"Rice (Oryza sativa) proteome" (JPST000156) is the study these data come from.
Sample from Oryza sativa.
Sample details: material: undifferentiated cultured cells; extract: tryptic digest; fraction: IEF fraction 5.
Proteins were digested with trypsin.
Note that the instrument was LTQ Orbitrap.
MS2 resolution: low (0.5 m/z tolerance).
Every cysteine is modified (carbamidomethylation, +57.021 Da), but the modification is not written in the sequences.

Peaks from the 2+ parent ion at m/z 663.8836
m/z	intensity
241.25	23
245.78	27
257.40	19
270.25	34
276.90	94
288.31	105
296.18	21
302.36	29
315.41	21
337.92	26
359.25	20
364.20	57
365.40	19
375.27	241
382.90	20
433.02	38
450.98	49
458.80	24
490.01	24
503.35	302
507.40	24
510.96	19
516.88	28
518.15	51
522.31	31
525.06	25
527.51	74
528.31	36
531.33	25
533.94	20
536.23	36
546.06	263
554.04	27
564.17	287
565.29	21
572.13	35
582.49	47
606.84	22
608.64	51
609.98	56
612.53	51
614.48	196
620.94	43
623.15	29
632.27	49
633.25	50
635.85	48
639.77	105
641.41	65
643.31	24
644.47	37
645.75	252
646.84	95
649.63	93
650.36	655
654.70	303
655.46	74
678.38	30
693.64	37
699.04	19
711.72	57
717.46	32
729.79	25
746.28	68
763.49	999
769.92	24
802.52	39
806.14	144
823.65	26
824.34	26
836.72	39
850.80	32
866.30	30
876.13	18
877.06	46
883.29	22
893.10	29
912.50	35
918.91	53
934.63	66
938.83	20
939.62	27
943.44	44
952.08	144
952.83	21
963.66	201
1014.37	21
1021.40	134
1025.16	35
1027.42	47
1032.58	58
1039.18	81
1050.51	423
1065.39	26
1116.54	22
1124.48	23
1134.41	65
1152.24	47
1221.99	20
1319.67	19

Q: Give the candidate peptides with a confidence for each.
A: YLSSILFQSIR, probability 99%

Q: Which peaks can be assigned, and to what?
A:
288.31 y2
375.27 y3
503.35 y4
650.36 y5
763.49 y6
963.66 y8
1050.51 y9
276.90 b2
364.20 b3
564.17 b5
824.34 b7
270.25 y2-H2O
632.27 y5-H2O
1032.58 y9-H2O
934.63 b8-H2O
1021.40 b9-H2O
654.70 precursor-H2O++
365.40 b3 isotope
565.29 b5 isotope